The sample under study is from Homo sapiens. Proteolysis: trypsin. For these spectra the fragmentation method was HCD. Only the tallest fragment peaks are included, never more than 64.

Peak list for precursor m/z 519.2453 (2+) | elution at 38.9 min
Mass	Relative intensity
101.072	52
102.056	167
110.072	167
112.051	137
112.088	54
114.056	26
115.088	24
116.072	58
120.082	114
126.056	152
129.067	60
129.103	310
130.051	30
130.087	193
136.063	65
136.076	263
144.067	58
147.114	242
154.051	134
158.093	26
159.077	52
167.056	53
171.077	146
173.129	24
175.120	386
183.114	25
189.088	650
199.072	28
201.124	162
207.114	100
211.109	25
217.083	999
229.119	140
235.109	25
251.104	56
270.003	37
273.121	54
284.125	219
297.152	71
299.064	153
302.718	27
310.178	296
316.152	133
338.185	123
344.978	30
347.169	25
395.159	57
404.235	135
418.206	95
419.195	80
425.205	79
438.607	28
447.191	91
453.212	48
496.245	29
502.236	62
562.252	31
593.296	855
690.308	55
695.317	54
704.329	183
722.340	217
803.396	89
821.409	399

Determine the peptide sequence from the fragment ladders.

Converting the precursor at m/z 519.2453 (2+) to neutral mass gives 1036.476 Da.

Starting from water plus a proton (19.018), the y series reads from the C-terminus:
y1 147.114: +128.096 = K
y2 310.178: +163.064 = Y
y3 425.205: +115.027 = D
y4 496.245: +71.040 = A
y5 593.296: +97.051 = P
y6 722.340: +129.044 = E
y7 821.409: +99.069 = V
MH+ minus the last y ion: 216.07 = a gap, perhaps D + T, or E + S

Series: b; read from: N-terminus; start: a proton (1.007):
b2 217.083: +216.076 = a gap, perhaps D + T, or E + S
b3 316.152: +99.069 = V

Reading, N- to C-terminus: [216.076 Da]VEPADYK (unresolved stretches are given as masses).

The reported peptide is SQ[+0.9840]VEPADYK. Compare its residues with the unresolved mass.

216.076: SQ[+0.9840], 216.075 by calculation
Whole peptide: calculated 1036.471 Da, measured 1036.476.

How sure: secure
Peak identities:
imm. E 102.056
y1-H2O 129.103
y1-NH3 130.087
imm. Y 136.076
y1 147.114
a2 189.088
b2-H2O 199.072
Q[+0.9840]V-CO internal 201.124
b2 217.083
Q[+0.9840]V internal 229.119
PAD internal 284.125
y5++ 297.152
y2 310.178
b3 316.152
y3 425.205
PADY internal 447.191
y4 496.245
y5 593.296
y6-H2O 704.329
y6 722.340
y7-H2O 803.396
y7 821.409